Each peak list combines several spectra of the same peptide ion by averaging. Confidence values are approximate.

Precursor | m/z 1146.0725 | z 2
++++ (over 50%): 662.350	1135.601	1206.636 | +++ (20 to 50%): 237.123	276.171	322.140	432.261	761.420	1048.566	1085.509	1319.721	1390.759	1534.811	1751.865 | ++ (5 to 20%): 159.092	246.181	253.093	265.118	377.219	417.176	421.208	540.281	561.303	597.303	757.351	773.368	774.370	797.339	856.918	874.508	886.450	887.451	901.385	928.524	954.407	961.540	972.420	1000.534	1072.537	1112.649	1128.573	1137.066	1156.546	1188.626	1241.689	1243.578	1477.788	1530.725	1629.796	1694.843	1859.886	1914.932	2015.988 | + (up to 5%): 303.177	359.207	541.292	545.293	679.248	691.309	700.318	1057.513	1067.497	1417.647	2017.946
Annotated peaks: y2 = 246.181; y3 = 432.261; y4 = 561.303; y5 = 662.350; y6 = 761.420; y7 = 874.508; y8 = 961.540; y9 = 1048.566; y10 = 1135.601; y11 = 1206.636; y12 = 1319.721; y13 = 1390.759; y14 = 1477.788; y15 = 1534.811; y16 = 1694.843; y17 = 1751.865; y18 = 1914.932; y19 = 2015.988; y20(2+) = 1072.537; b2 = 276.171; b3 = 377.219; b4 = 540.281; b5 = 597.303; b8 = 901.385; b9 = 972.420; b10 = 1085.509; b11 = 1156.546; b12 = 1243.578; b14 = 1417.647; b15 = 1530.725; b16 = 1629.796; b18 = 1859.886; y11-H2O = 1188.626; b3-H2O = 359.207; b9-H2O = 954.407; b10-H2O = 1067.497; b14-H2O(2+) = 700.318; b17-H2O(2+) = 856.918; a10 = 1057.513; precursor-H2O(2+) = 1137.066; internal-TY-CO = 237.123; internal-TY = 265.118; internal-TYG = 322.140; internal-TEW = 417.176; imm(W) = 159.092; b4 isotope = 541.292
Top candidate: FKTYGC[Carbamidomethyl]GSAIASSSLVTEWVK
Estimated confidence: 0.99
Modifications: carbamidomethylation on C6 | Molecular formula: C103H159N25O32S | Protein: Iron-sulfur cluster assembly scaffold protein IscU (iscU, P0ACD4) | Protein positions: 58-78 | Order not shown by the fragments: V20-K21

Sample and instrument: Taxon: Escherichia coli. Precursors were fragmented using HCD.